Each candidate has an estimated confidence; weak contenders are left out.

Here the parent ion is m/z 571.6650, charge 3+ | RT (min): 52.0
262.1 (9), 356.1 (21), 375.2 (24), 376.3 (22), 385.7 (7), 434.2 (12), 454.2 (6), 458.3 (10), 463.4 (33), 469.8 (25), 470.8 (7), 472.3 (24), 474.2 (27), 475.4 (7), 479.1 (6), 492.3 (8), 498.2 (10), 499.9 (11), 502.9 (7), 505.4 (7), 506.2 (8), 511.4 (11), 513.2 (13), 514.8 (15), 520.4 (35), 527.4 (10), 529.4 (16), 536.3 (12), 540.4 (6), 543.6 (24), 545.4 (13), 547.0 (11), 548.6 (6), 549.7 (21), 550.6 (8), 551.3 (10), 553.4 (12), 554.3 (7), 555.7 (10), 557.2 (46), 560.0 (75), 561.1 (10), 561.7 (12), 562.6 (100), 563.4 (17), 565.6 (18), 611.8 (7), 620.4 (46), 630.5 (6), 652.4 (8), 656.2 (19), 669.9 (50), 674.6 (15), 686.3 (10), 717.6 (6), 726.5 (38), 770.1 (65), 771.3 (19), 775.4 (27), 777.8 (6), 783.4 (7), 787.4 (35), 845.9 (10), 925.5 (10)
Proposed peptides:
- (tmt)-IDVVNPATEAVISR (99%)
Elemental formula: C72[13C]4H130N19[15N]O24
Monoisotopic mass: 1711.9671 Da
Mass error: +3.5 ppm
Explained intensity: 43%
Bonds covered: 11 of 13
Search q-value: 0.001
Specificity: one end was not made by the enzyme
Order not shown by the fragments: V4-N5, P6-A7
Peaks accounted for:
| m/z | ion |
|---|---|
| 262.1 | y2 |
| 375.2 | y3 |
| 458.3 | b2 |
| 469.8 | b7++ |
| 472.3 | y9++ |
| 474.2 | y4 |
| 511.4 | b8-H2O++ |
| 520.4 | b8++ |
| 529.4 | y10++ or a3 |
| 545.4 | y5 |
| 557.2 | b3 |
| 565.6 | parent-H2O+++ |
| 620.4 | b10++ |
| 656.2 | b4 or y6-H2O |
| 669.9 | b11++ |
| 686.3 | y13++ |
| 717.6 | b12-H2O++ |
| 726.5 | b12++ |
| 770.1 | b13++ |
| 775.4 | y7 |

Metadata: The sample was taken from Escherichia coli. Sample conditions: strain: DH5-alpha; material: cell lysate digest; medium: LB broth. The protease here was trypsin. These are CID spectra acquired on Orbitrap Fusion. Low-resolution MS/MS; allow 0.5 m/z on fragment masses.